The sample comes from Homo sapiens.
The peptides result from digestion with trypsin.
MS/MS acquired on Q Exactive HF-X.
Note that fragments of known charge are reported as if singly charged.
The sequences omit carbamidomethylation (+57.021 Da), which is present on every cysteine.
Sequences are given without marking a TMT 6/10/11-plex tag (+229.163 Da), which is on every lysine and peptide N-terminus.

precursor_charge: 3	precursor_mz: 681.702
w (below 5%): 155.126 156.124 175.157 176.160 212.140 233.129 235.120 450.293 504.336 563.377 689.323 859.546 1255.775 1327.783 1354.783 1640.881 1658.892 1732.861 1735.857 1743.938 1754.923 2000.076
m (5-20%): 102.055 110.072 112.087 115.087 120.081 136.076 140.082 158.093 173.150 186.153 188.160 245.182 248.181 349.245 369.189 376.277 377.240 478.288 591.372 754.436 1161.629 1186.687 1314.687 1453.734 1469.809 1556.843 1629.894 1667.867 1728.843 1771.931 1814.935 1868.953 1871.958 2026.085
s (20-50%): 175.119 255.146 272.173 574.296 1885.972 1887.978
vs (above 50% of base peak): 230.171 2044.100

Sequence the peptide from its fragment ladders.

Precursor m/z = 681.702, charge = 3+, neutral mass = 2042.084 Da.

The y series goes from the C-terminus, and its starting value is water plus a proton (19.018):
y1 175.119: +156.101 = R
y2 272.173: +97.054 = P
y? 574.296: +302.123 = a gap, not read here
y? 689.323: +115.027 = D
Beyond the last y ion, up to the whole peptide (MH+): 1353.77 = a gap, not read here

The b series goes from the N-terminus, and its starting value is a proton (1.007):
b1 377.240: +376.233 = F with the terminal +229.16
b2 478.288: +101.048 = T
b3 591.372: +113.084 = L/I
b4 754.436: +163.064 = Y
b? 1354.783: +600.347 = a gap, not read here
b? 1469.809: +115.026 = D
b? 1556.843: +87.034 = S
b? 1771.931: +215.088 = a gap consistent with N + T, or Q + S
End of the b ladder to MH+ - H2O: 253.15 = a gap consistent with P + R

What the steps support is FTLY<gap 600.347>DS<gap 215.088>PR; they leave the rest open. Leu and Ile weigh the same, so both are written L.

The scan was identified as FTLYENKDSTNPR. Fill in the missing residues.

Gap 600.347 -> ENK[TMT6plex] (600.343)
Gap 215.088 -> TN (215.091)
Calculated mass 2042.084 Da; observed 2042.084 Da.

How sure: 99%
Assigned peaks: 102.055 -> E immonium | 112.087 -> R-NH3 immonium | 120.081 -> F immonium | 136.076 -> Y immonium | 158.093 -> y1-NH3 | 175.119 -> y1 | 230.171 -> whole tag | 255.146 -> y2-NH3 | 272.173 -> y2 | 349.245 -> a1 | 369.189 -> y3-NH3 | 377.240 -> b1 | 450.293 -> a2 | 478.288 -> b2 | 563.377 -> a3 | 574.296 -> y5 | 591.372 -> b3 | 689.323 -> y6 | 754.436 -> b4 | 1354.783 -> b7 | 1469.809 -> b8 | 1556.843 -> b9 | 1743.938 -> a11 | 1771.931 -> b11